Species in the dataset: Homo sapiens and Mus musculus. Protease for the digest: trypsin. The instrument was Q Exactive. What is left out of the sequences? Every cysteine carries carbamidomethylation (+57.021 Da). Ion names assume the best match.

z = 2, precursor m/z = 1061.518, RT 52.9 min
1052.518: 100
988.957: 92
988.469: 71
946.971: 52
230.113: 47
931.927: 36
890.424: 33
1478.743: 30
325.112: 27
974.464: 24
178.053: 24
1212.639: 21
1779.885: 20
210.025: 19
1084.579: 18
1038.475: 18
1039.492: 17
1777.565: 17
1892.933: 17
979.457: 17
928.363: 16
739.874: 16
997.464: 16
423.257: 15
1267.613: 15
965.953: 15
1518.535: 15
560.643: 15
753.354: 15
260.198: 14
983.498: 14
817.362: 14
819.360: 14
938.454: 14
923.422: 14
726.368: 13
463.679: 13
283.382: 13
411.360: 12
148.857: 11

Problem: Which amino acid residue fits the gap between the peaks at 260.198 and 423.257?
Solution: The gap equals 163.059 and corresponds to tyrosine (Y), which has a residue mass of 163.063.

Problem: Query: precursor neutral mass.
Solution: It comes to 2121.021 Da, via (m/z − 1.00728) × 2.

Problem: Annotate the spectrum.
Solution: b2 (230.113), y2 (260.198), y3 (423.257), y6 (726.368), y12++ (739.874), y15++ (890.424), b16-NH3++ (923.422), b16++ (931.927), y16-NH3++ (938.454), y16++ (946.971), b17-H2O++ (979.457), y8 (983.498), b17++ (988.469), b9 (1038.475), p-H2O++ (1052.518), y10 (1212.639), b11 (1267.613), y12 (1478.743), y16 (1892.933)

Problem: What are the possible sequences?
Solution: TQLGEDHEKTKESSEYLK, confident, 99%

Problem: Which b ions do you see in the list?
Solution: b2, b9, b11, b16 and b17.

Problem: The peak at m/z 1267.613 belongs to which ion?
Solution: The ion b11 accounts for m/z 1267.613: the first 11 residues (TQLGEDHEKTK), charge 1+.

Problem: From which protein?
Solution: Clustered mitochondria protein homolog (CLUH, O75153, Homo sapiens), residues 1178 to 1195; number of other genes with the same peptide: 1.

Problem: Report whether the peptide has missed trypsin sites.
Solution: The number of missed sites is 2: after K9 and K11.